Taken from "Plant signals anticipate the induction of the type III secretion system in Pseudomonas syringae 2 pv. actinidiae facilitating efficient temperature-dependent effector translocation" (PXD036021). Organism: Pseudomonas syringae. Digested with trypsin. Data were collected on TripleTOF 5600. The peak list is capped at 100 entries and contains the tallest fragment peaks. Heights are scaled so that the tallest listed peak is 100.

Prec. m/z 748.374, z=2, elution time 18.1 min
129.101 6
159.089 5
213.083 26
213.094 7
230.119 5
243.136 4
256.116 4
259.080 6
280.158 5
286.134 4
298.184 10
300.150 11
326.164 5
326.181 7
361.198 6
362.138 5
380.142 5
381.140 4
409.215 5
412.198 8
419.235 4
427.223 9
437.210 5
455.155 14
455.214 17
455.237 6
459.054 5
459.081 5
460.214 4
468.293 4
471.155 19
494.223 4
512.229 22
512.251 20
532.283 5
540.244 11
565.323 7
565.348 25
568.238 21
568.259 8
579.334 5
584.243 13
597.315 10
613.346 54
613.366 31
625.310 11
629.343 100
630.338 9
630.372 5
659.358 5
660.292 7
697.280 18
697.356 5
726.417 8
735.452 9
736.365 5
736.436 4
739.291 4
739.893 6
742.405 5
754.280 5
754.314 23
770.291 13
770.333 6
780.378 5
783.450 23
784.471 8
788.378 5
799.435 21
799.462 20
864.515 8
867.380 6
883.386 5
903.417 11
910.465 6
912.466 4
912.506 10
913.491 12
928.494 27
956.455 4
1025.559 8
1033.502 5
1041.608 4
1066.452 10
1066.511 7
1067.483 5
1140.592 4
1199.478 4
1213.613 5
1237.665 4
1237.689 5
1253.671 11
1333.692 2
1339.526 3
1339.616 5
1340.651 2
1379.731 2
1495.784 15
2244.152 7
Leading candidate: [Gln->pyro-Glu]-QMPDLEGLPPM[Oxidation]LR 0.70 / [Gln->pyro-Glu]-QM[Oxidation]PDLEGLPPMLR 0.25
Neutral mass: 1494.733 Da
Peaks accounted for for the leading candidate:
| m/z | ion |
|---|---|
| 532.283 | y4 |
| 629.343 | y5 |
| 799.462 | y7 |
| 928.494 | y8 |
| 1253.671 | y11 |
| 455.155 | b4 |
| 568.238 | b5 |
| 697.280 | b6 |
| 754.314 | b7 |
| 867.380 | b8 |
| 468.293 | y4-CH4SO |
| 735.452 | y7-CH4SO |
| 910.465 | y8-H2O |
| 540.244 | a5 |
| 455.214 | PDLE internal |
| 512.229 | PDLEG internal |